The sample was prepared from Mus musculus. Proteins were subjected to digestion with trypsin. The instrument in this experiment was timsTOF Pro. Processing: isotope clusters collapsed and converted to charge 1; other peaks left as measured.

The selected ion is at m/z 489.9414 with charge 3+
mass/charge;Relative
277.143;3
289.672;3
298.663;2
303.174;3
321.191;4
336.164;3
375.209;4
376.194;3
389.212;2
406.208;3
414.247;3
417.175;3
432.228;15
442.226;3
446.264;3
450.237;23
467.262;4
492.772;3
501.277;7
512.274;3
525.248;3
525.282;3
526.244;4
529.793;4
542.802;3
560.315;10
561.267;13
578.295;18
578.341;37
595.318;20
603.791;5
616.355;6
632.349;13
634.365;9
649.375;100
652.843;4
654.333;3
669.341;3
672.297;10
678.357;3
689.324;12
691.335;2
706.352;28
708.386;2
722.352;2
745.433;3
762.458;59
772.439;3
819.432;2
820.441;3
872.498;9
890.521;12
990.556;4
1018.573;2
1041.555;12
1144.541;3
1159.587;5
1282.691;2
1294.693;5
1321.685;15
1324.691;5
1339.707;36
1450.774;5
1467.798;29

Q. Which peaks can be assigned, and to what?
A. y4++ = 289.672, a3 = 321.191, y3-NH3 = 414.247, b4-H2O = 432.228, b4 = 450.237, y8-NH3++ = 501.277, y9++ = 560.315, b5-NH3 = 561.267, b5 = 578.295, y4 = 578.341, y5-NH3 = 632.349, y5 = 649.375, b11-NH3++ = 652.843, a6 = 678.357, b6-NH3 = 689.324, b6 = 706.352, y6-NH3 = 745.433, y6 = 762.458, b7 = 819.432, y7 = 890.521, y8 = 1018.573, y10 = 1282.691, b11 = 1321.685, y11 = 1339.707, p = 1467.798

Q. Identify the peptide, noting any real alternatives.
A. {"KGYTQQLAFRQK": "firm, 99%"}

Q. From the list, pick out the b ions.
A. b4, b5, b6, b7 and b11.

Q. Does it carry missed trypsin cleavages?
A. Missed cleavages: 2; C-terminal to K1 and R10.

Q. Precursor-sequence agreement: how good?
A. Taking 489.9404 as the calculated m/z, the error equals +2.0 ppm.

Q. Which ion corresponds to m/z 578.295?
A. m/z 578.295 is b5: the first 5 residues (KGYTQ), charge 1+.